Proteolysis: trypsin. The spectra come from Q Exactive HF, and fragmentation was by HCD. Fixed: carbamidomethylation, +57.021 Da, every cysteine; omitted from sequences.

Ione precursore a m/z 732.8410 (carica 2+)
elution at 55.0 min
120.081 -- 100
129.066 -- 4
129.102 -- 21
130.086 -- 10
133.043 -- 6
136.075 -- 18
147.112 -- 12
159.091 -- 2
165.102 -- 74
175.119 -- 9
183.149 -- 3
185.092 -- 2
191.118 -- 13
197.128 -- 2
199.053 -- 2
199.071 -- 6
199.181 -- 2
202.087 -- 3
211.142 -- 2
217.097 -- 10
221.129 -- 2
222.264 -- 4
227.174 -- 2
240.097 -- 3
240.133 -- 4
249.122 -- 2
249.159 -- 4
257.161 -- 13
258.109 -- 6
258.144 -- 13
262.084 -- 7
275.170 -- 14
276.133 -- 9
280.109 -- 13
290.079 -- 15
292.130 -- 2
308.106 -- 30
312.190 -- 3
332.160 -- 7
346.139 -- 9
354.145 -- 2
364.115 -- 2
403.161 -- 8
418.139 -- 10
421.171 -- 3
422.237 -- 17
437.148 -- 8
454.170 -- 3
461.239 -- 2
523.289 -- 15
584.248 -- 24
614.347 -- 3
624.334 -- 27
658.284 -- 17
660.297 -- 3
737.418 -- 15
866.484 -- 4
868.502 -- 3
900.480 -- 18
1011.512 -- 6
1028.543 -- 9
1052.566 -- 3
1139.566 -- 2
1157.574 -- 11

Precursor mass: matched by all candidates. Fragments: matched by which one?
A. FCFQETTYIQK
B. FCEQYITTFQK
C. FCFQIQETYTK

Option: B; peptide: FCEQYITTFQK.

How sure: 99%
Peaks accounted for: 120.081 is imm. F, 129.102 is y1-H2O, 130.086 is y1-NH3, 133.043 is imm. C(cam), 136.075 is imm. Y, 147.112 is y1, 221.129 is internal TF-CO, 240.097 is internal EQ-H2O, 249.122 is internal TF, 257.161 is y2-H2O, 258.109 is internal EQ, 258.144 is y2-NH3, 262.084 is internal CE-CO, 275.170 is y2, 276.133 is internal FQ, 280.109 is a2, 290.079 is internal CE, 292.130 is internal QY, 308.106 is b2, 403.161 is internal EQY-H2O, 418.139 is internal CEQ, 421.171 is internal EQY, 422.237 is y3, 437.148 is b3, 523.289 is y4, 624.334 is y5, 737.418 is y6, 900.480 is y7, 1011.512 is y8-NH3, 1028.543 is y8, 1139.566 is y9-H2O, 1157.574 is y9